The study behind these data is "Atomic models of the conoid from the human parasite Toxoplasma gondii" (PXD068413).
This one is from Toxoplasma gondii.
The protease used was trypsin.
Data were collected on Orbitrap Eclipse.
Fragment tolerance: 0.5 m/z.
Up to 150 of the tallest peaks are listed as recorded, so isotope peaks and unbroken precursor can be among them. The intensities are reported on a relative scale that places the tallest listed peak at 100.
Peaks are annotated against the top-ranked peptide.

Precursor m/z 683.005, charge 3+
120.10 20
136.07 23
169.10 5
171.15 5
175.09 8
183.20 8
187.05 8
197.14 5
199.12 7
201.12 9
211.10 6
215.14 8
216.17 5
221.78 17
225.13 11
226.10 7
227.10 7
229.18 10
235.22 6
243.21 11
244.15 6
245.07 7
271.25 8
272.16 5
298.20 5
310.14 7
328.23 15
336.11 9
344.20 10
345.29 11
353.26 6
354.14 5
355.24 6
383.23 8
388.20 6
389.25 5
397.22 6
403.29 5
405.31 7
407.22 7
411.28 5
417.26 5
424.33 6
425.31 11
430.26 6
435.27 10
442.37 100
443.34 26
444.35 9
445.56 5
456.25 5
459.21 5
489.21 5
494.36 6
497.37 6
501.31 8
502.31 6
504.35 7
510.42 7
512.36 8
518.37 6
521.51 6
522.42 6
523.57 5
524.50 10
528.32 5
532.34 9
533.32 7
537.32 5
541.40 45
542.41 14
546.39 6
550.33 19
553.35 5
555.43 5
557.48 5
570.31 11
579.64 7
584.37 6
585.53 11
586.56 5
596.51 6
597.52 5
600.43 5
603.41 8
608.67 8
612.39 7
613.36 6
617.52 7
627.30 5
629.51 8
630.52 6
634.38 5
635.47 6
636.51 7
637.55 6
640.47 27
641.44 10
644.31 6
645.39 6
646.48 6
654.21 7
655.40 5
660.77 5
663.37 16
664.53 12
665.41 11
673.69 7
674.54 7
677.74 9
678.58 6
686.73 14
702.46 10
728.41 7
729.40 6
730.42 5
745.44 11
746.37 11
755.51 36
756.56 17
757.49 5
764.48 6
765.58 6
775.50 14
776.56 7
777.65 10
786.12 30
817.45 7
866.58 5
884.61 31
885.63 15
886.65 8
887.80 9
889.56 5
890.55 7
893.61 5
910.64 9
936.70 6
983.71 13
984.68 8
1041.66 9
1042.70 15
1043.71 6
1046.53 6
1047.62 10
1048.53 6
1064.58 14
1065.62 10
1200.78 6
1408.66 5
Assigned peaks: 175.09 -> y1, 345.29 -> y3, 442.37 -> y4, 221.78 -> y4++, 541.40 -> y5, 640.47 -> y6, 755.51 -> y7, 884.61 -> y8, 983.71 -> y9, 585.53 -> y11++, 336.11 -> b3, 435.27 -> b4, 550.33 -> b5, 663.37 -> b6, 764.48 -> b7, 1064.58 -> b10, 328.23 -> y3-NH3, 424.33 -> y4-H2O, 425.31 -> y4-NH3, 866.58 -> y8-H2O, 417.26 -> b4-H2O, 746.37 -> b7-H2O, 1046.53 -> b10-H2O, 136.07 -> immonium Y, 443.34 -> y4 13C, 542.41 -> y5 13C, 641.44 -> y6 13C, 756.56 -> y7 13C, 885.63 -> y8 13C, 984.68 -> y9 13C, 1065.62 -> b10 13C
Proposed sequence: N[Deamidated]GYVDITNGEVEDVVPLGR
Probability correct: 95%
PTMs: deamidation on N1
Chemical formula: C88H139N23O33
Bonds covered: 14 of 18
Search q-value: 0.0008
Species: Toxoplasma gondii
Observed mass: 2045.993 Da